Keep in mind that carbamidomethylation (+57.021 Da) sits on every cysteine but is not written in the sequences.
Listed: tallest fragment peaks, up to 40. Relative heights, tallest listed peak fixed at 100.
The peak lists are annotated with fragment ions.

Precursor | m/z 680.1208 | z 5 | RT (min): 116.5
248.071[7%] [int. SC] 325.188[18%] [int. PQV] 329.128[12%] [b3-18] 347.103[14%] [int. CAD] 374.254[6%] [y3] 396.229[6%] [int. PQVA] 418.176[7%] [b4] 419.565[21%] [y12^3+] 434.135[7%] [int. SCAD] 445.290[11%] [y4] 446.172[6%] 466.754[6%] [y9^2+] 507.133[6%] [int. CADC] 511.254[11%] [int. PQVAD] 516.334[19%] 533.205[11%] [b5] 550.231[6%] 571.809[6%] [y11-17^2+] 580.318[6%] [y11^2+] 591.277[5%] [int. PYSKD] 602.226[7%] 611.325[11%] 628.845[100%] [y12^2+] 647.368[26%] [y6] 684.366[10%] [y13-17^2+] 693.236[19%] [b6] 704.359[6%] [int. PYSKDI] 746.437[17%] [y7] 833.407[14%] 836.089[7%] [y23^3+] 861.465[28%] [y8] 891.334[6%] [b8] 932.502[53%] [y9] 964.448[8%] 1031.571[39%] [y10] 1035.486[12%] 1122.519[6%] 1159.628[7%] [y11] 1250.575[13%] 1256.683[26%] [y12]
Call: VSCADCPTPYSKDIEMASQPQVADVMAAAKR, very likely
PTMs: only the fixed ones
Molecular formula: C141H230N40O49S4
Calculated monoisotopic mass: 3395.5618 Da
Mass error: +1.7 ppm
Bond coverage: 13 of 30
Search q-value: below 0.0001

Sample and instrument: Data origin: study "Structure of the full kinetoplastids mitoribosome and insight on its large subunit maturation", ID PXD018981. The study covers Leishmania tarentolae and Trypanosoma cruzi cruzi. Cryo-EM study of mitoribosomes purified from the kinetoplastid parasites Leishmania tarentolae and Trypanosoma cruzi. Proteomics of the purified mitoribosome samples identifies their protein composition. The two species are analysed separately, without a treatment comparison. Enzyme used for proteolysis: trypsin. Spectra from Q Exactive.